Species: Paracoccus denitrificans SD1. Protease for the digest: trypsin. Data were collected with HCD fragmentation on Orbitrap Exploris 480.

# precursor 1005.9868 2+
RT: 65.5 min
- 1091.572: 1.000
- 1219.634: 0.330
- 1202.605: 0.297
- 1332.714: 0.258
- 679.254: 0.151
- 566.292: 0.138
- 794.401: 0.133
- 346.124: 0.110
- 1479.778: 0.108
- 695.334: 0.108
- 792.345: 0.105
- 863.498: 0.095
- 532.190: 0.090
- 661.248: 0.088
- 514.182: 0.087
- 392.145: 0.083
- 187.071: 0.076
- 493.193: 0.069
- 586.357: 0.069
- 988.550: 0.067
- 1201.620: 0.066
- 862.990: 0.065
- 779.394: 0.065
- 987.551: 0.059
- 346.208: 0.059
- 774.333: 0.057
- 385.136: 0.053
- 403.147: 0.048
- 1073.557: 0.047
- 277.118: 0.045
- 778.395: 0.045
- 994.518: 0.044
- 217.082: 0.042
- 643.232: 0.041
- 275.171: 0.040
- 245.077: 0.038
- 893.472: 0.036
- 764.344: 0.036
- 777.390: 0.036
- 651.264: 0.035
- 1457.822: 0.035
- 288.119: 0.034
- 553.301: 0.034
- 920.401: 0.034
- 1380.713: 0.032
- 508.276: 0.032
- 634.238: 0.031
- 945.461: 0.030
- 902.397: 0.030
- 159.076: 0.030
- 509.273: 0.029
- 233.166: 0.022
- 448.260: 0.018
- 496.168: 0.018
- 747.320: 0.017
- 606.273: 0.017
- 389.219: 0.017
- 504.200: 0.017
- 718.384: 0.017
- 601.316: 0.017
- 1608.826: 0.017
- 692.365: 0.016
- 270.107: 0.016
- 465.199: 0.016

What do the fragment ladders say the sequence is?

Precursor neutral mass is 2009.959 Da (m/z 1005.9868, charge state 2+).

Beginning at water plus a proton (19.018), read the y ions from the C-terminus:
y(n) 275.171: +256.153 = a gap that could be K + Q
y(n) 346.208: +71.037 = A
y(n) 509.273: +163.065 = Y
y(n) 566.292: +57.019 = G
y(n) 695.334: +129.042 = E
y(n) 794.401: +99.067 = V
y(n) 893.472: +99.071 = V
y(n) 994.518: +101.046 = T
y(n) 1091.572: +97.054 = P
y(n) 1219.634: +128.062 = Q
y(n) 1332.714: +113.080 = L/I
y(n) 1479.778: +147.064 = F
y(n) 1608.826: +129.048 = E
Last y ion to MH+: 402.14 = an unassigned stretch

b series, read from the N-terminus, starting from a proton (1.007):
b(n) 187.071: +186.064 = a gap that could be W, or A + D, or E + G
b(n) 288.119: +101.048 = T
b(n) 403.147: +115.028 = D
b(n) 532.190: +129.043 = E
b(n) 679.254: +147.064 = F
b(n) 792.345: +113.091 = L/I
b(n) 920.401: +128.056 = Q

Sequence with mass gaps: {186.064}TDEFLQPTVVEGYA{256.153}. Mass does not tell L from I, so L stands for either.

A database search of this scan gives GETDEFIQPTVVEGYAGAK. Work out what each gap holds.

186.064: GE, 186.064 by calculation
256.153: GAK, 256.154 by calculation
Whole peptide: calculated 2009.958 Da, measured 2009.959.

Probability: 0.99
Annotated peaks: 159.08 a2; 187.07 b2; 217.08 internal TD; 245.08 internal DE; 270.11 b3-H2O; 275.17 y3; 277.12 internal EF; 288.12 b3; 346.12 internal ETD; 346.21 y4; 385.14 b4-H2O; 389.22 internal FIQ; 392.15 internal DEF; 403.15 b4; 493.19 internal TDEF; 509.27 y5; 514.18 b5-H2O; 532.19 b5; 566.29 y6; 601.32 y12-H2O 2+; 651.26 a6; 661.25 b6-H2O; 679.25 b6; 695.33 y7; 764.34 a7; 774.33 b7-H2O; 792.35 b7; 794.40 y8; 893.47 y9; 902.40 b8-H2O; 920.40 b8; 994.52 y10; 1073.56 y11-H2O; 1091.57 y11; 1201.62 y12-H2O; 1202.61 y12-NH3; 1219.63 y12; 1332.71 y13; 1479.78 y14; 1608.83 y15